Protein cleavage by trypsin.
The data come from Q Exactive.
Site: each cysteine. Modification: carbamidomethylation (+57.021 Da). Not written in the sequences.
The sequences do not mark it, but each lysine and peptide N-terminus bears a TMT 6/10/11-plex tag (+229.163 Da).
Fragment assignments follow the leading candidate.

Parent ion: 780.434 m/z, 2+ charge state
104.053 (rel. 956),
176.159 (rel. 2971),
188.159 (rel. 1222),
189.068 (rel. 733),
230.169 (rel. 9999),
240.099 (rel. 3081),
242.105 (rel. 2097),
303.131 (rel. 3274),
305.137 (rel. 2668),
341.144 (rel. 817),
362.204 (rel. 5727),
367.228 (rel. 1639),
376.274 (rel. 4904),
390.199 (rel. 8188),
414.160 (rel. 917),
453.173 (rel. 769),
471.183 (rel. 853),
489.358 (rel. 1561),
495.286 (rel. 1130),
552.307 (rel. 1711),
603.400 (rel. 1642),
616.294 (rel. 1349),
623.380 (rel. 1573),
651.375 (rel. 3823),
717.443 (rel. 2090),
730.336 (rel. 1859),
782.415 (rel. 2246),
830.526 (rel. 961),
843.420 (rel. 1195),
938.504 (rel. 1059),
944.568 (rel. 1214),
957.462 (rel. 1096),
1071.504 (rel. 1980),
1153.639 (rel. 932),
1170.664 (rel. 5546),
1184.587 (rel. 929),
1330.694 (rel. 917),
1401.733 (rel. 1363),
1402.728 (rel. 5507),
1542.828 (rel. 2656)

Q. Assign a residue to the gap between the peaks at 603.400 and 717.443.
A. Subtraction gives 114.043, which matches the residue mass of asparagine (N) (114.043).

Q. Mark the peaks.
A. 376.274 y1+ +K; 489.358 y2+ +I; 603.400 y3+ +N; 717.443 y4+ +N; 830.526 y5+ +L; 944.568 y6+ +N; 1170.664 y8+ +PE; 390.199 b1+ +C; 616.294 b3+ +PE; 730.336 b4+ +N; 843.420 b5+ +L; 957.462 b6+ +N; 1071.504 b7+ +N; 1184.587 b8+ +I; 1153.639 y8-NH3+; 362.204 a1+; 341.144 internal PEN; 230.169 whole tag

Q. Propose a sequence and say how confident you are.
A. CPENLNNIK (prob. 99%)

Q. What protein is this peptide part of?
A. 3'(2'),5'-bisphosphate nucleotidase 1 (NEMVEDRAFT_v1g210710, A7SDS6), residues 105 to 113.

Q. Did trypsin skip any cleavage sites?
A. Zero missed sites.

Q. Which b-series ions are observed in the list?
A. b1, b3, b4, b5, b6, b7 and b8.